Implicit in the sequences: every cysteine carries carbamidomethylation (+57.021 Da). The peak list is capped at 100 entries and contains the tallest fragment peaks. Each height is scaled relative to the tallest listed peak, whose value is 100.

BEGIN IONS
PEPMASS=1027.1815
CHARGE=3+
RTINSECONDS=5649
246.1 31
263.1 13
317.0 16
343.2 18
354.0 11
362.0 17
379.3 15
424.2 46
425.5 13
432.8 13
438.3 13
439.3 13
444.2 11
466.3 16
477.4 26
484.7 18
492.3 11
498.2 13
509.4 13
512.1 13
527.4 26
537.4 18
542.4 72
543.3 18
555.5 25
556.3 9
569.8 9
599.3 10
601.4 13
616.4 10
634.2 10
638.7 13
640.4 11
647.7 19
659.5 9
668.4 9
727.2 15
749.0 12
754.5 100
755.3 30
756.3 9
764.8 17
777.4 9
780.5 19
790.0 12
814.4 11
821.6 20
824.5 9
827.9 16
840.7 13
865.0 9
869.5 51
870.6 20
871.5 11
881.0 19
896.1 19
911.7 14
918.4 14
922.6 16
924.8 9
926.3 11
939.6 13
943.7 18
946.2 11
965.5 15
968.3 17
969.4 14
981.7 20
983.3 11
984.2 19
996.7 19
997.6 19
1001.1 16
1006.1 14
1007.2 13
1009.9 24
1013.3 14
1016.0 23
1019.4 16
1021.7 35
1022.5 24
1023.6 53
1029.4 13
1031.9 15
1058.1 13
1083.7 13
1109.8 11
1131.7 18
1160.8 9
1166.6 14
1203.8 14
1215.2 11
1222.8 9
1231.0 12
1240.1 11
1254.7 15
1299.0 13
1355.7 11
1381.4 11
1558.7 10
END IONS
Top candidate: LGLSLAPASEIGLGDEGVAVM[Oxidation]DVDPDGPAAAR, fairly high, 90%
Mods: oxidation on M21; Calculated monoisotopic mass: 3078.5179 Da; Mass error: +1.5 ppm; Intensity explained: 25%; Bonds covered: 8 of 31; Source protein: Probable periplasmic serine endoprotease DegP-like (Mchl_4136, B7L108); Location: 406-437; Species: Methylorubrum extorquens; Order not fixed by the main ion series: L1-L5, A6-E10, I11-L13, G14-V18, A19-V23, P25-D26, G27-A30, A31-R32
Ions assigned: y2 (246.1) | b5-H2O (466.3) | b6-H2O (537.4) | y6 (542.4) | y6 M+1 (543.3) | b6 or b12++ (555.5) | y8 (754.5) | y8 M+1 (755.3) | b18++ (840.7) | y9 (869.5) | y9 M+1 (870.6) | b10 (939.6) | b13 (1222.8) | y27++ (1299.0)

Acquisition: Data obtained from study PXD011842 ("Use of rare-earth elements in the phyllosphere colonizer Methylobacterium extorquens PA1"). Origin (species): Methylorubrum extorquens PA1. Sample conditions: strain: PA1; material: bacterial cells; setting: in planta (Arabidopsis thaliana phyllosphere). Proteolysis: trypsin. MS2 spectra: HCD, acquired on Orbitrap Fusion. Fragments were measured at unit resolution, so match them within 0.5 m/z.